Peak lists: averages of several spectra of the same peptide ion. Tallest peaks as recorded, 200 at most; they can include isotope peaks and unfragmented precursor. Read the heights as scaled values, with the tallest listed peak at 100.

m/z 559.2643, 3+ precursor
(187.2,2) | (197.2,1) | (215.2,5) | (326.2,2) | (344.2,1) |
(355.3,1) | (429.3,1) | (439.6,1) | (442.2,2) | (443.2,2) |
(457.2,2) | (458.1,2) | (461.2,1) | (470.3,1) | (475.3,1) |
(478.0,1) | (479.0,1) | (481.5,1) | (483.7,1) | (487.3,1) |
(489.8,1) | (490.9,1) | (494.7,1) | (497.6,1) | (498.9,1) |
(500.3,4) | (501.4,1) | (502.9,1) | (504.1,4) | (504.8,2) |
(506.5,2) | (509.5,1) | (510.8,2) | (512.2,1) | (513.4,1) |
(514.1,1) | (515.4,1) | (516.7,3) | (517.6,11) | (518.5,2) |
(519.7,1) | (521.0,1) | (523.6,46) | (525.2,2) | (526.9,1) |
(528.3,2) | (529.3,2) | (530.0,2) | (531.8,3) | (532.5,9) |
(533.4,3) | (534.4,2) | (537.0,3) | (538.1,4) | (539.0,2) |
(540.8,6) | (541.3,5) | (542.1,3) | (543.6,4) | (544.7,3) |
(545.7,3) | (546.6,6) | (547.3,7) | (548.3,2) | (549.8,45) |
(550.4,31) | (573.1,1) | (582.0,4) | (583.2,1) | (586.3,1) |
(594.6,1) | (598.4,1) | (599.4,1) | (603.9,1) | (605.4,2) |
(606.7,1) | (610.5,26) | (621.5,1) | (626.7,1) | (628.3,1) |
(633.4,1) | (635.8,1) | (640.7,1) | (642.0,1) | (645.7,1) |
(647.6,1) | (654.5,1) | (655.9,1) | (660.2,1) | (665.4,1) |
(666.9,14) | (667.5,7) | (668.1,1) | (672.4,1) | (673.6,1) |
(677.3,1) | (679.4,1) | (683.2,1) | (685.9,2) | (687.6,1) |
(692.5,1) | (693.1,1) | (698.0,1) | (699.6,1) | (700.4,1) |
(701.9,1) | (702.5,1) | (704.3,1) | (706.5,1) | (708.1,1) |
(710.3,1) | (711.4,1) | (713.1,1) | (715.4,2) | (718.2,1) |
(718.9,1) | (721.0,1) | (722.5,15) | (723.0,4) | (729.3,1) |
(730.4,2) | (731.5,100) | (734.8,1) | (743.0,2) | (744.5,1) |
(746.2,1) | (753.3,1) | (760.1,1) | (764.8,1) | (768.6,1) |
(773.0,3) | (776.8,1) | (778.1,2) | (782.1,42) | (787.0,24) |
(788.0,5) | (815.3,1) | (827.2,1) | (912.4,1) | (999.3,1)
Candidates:
1) ITELGYSC[Carbamidomethyl]FYSHAK - 99%
Monoisotopic mass: 1674.7712 Da; Share of listed intensity explained: 38%; Bond coverage: 8 of 13; Protein match: Putative ATP-dependent RNA helicase ste13 (ste13, Q09181); Position in protein: 301-314; Taxon: Schizosaccharomyces pombe
Peak identities: 187.2 a2, 215.2 b2, 326.2 b3-H2O, 442.2 y4, 457.2 b4, 500.3 y8++, 582.0 y9++, 605.4 y5, 610.5 y10++, 666.9 y11++, 722.5 y12-H2O++, 731.5 y12++, 782.1 y13++

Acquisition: This one is from Schizosaccharomyces pombe. Fragmentation technique: CID. Expect fragment mass errors of up to 0.5 m/z.